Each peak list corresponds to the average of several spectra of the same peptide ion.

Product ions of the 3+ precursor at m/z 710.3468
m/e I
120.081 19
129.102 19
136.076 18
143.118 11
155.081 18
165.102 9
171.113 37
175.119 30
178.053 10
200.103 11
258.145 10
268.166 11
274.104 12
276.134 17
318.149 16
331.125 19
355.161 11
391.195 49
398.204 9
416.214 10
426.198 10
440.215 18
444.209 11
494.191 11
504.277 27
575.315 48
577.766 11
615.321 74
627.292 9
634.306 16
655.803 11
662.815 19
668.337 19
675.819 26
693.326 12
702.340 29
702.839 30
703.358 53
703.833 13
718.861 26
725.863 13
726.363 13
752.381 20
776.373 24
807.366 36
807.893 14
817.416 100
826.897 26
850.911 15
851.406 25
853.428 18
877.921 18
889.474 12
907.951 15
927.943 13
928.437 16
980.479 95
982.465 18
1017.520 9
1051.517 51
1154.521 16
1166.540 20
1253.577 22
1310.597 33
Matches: {"LGYTDRIGSDAYNQALSER": 0.99}
Modified residues: none
Monoisotopic mass: 2128.0185 Da
Matched intensity: 43%
Cleavages seen: 11 of 18
Residues the ladder does not order: L1-G2, Y3-I7, N13-Q14, S17-E18
Fragment annotation:
175.119: y1+
391.195: y3+
504.277: y4+
575.315: y5+
817.416: y7+
980.479: y8+
1051.517: y9+
1166.540: y10+
1253.577: y11+
627.292: y11++
1310.597: y12+
655.803: y12++
171.113: b2+
703.833: y13-NH3++
143.118: a2+
200.103: internal-QA
258.145: internal-IGS
274.104: internal-SDA
331.125: internal-GSDA
136.076: imm Y

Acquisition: Sample origin: Escherichia coli. Fragment ions were generated by HCD.